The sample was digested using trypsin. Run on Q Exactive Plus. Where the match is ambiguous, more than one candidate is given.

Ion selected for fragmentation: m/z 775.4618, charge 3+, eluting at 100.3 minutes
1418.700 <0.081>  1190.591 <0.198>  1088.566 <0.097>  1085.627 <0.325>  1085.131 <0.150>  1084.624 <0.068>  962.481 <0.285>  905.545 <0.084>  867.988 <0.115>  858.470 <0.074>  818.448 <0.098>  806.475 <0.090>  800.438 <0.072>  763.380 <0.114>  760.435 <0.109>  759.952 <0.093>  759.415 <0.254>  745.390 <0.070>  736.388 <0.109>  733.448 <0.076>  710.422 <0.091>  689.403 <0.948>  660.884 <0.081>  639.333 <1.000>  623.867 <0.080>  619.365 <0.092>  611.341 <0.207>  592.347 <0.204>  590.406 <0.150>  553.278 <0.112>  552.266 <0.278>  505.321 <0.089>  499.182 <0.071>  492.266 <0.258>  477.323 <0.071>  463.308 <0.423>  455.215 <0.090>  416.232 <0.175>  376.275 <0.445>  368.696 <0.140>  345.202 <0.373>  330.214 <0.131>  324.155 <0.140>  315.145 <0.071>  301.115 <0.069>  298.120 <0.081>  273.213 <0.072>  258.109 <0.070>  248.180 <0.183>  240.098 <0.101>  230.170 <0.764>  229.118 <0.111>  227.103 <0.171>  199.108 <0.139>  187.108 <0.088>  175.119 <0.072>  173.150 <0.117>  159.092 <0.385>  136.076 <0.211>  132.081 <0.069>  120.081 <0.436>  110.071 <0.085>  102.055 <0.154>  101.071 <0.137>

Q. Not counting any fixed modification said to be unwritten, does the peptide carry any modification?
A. Yes. Reportable: a TMT 6/10/11-plex tag on the N-terminus, a TMT 6/10/11-plex tag on K8 and a TMT 6/10/11-plex tag on K15.

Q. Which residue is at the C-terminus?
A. Lysine (K).

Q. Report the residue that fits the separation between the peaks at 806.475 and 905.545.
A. The spacing comes out at 99.070. That corresponds to valine (V), residue mass 99.068.

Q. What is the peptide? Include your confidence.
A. [TMT6plex]-ADFAEISK[TMT6plex]VVTDLTK[TMT6plex] (99%)

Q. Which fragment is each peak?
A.
ion	m/z
imm(E)	102.055
imm(F)	120.081
cleaved tag	230.170
a1	273.213
y1	376.275
b2	416.232
y2	477.323
y3	590.406
b8^2+	660.884
b9^2+	710.422
b10^2+	759.952
b5	763.380
y5	806.475
b6-H2O	858.470
b12^2+	867.988
y6	905.545

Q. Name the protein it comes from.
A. Albumin (ALB, P49822), residues 250 to 264.